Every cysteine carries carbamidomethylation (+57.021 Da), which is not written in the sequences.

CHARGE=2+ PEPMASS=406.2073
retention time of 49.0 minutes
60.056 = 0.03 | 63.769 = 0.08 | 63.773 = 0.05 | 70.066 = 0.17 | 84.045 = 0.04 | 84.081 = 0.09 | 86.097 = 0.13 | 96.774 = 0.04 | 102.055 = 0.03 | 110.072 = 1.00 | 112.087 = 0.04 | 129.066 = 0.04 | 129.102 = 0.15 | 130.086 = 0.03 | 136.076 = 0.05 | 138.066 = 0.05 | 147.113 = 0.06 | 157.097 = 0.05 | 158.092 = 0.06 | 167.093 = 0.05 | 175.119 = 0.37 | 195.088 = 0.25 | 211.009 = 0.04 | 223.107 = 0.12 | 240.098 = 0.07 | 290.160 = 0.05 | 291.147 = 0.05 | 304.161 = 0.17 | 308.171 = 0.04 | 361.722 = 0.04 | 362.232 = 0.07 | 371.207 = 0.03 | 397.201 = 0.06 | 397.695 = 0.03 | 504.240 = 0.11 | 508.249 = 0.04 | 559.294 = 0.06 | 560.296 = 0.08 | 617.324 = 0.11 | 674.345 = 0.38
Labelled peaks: [(175.119, "y1 +R"), (304.161, "y2 +E"), (504.240, "y4 +AE"), (617.324, "y5 +I"), (674.345, "y6 +G"), (195.088, "b2 +HG"), (308.171, "b3 +I"), (508.249, "b5 +AE"), (158.092, "y1-NH3"), (290.160, "b3-H2O"), (167.093, "a2"), (397.201, "precursor-H2O 2+"), (397.695, "precursor-NH3 2+"), (84.045, "immonium E-H2O"), (86.097, "immonium L/I"), (102.055, "immonium E"), (110.072, "immonium H"), (112.087, "immonium R-NH3")]
Putative IDs:
1. HGIAEER (99%)
Elemental formula: C33H54N12O12; Calculated mass: 810.3984 Da; Precursor mass error: +2.0 ppm; Backbone bonds with an ion: 5 of 6; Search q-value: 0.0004; Measured neutral mass: 810.400 Da; Stretches of unproven order: A4-E5

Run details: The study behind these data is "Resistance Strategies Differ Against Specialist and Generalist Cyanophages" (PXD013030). Sample conditions: organism: Synechococcus; treatment: cyanophage infection. Digestion of the proteins employed trypsin. The peptide ions were fragmented by HCD; the mass spectrometer was Q Exactive.